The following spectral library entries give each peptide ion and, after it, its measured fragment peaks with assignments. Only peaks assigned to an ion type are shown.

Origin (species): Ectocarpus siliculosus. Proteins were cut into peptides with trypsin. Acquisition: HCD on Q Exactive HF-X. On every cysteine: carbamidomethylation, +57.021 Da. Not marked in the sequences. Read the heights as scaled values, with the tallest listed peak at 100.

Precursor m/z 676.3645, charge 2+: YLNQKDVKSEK
* <peak mz="1075.578" i="50"/> [y9]
* <peak mz="1058.559" i="14"/> [b9-H2O]
* <peak mz="961.536" i="18"/> [y8]
* <peak mz="861.449" i="13"/> [b7]
* <peak mz="833.468" i="36"/> [y7]
* <peak mz="762.382" i="17"/> [b6]
* <peak mz="705.373" i="37"/> [y6]
* <peak mz="667.859" i="49"/> [precursor-NH3++]
* <peak mz="667.361" i="33"/> [precursor-H2O++]
* <peak mz="594.835" i="29"/> [y10++]
* <peak mz="590.350" i="24"/> [y5]
* <peak mz="538.292" i="75"/> [y9++]
* <peak mz="530.272" i="61"/> [b9-NH3++]
* <peak mz="529.783" i="24"/> [b9-H2O++]
* <peak mz="491.279" i="13"/> [y4]
* <peak mz="408.229" i="16"/> [y7-H2O++]
* <peak mz="391.201" i="17"/> [b3]
* <peak mz="363.188" i="46"/> [y3]
* <peak mz="277.155" i="34"/> [b2]
* <peak mz="276.158" i="15"/> [y2]
* <peak mz="249.160" i="100"/> [a2]
* <peak mz="147.113" i="41"/> [y1]
* <peak mz="136.076" i="63"/> [immonium Y]
* <peak mz="130.087" i="14"/> [y1-NH3]
* <peak mz="129.103" i="70"/> [y1-H2O]
* <peak mz="102.056" i="30"/> [immonium E]
Certainty: 99%

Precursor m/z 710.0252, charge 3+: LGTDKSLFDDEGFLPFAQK
* <peak mz="1425.651" i="5"/> [b13]
* <peak mz="1278.585" i="12"/> [b12]
* <peak mz="1260.576" i="4"/> [b12-H2O]
* <peak mz="1151.572" i="3"/> [y10]
* <peak mz="1092.517" i="10"/> [b10]
* <peak mz="1036.545" i="4"/> [y9]
* <peak mz="1018.542" i="3"/> [y9-H2O]
* <peak mz="977.495" i="6"/> [b9]
* <peak mz="907.502" i="25"/> [y8]
* <peak mz="862.470" i="6"/> [b8]
* <peak mz="850.484" i="9"/> [y7]
* <peak mz="715.398" i="7"/> [b7]
* <peak mz="703.413" i="29"/> [y6]
* <peak mz="697.390" i="4"/> [b7-H2O]
* <peak mz="639.794" i="3"/> [b12++]
* <peak mz="630.790" i="3"/> [b12-H2O++]
* <peak mz="602.316" i="5"/> [b6]
* <peak mz="590.330" i="100"/> [y5]
* <peak mz="573.307" i="5"/> [y5-NH3]
* <peak mz="546.763" i="3"/> [b10++]
* <peak mz="537.760" i="5"/> [b10-H2O++]
* <peak mz="515.279" i="3"/> [b5]
* <peak mz="493.276" i="8"/> [y4]
* <peak mz="480.243" i="3"/> [b9-H2O++]
* <peak mz="444.224" i="11"/> [int(PFAQ)]
* <peak mz="387.188" i="3"/> [b4]
* <peak mz="378.129" i="3"/> [int(FDD)]
* <peak mz="346.209" i="15"/> [y3]
* <peak mz="316.165" i="9"/> [int(PFA)]
* <peak mz="302.098" i="4"/> [int(DEG)]
* <peak mz="295.668" i="12"/> [y5++]
* <peak mz="275.172" i="7"/> [y2]
* <peak mz="272.160" i="4"/> [b3]
* <peak mz="258.144" i="8"/> [b5++]
* <peak mz="257.160" i="4"/> [y2-H2O]
* <peak mz="245.129" i="7"/> [int(PF)]
* <peak mz="245.077" i="5"/> [int(DE)]
* <peak mz="244.130" i="3"/> [int(DK)]
* <peak mz="231.061" i="5"/> [int(DD)]
* <peak mz="217.133" i="7"/> [int(PF-CO)]
* <peak mz="217.081" i="3"/> [int(TD)]
* <peak mz="205.097" i="4"/> [int(GF)]
* <peak mz="201.123" i="3"/> [int(SL)]
* <peak mz="177.102" i="5"/> [int(GF-CO)]
* <peak mz="171.113" i="8"/> [b2]
* <peak mz="147.113" i="5"/> [y1]
Certainty: 99%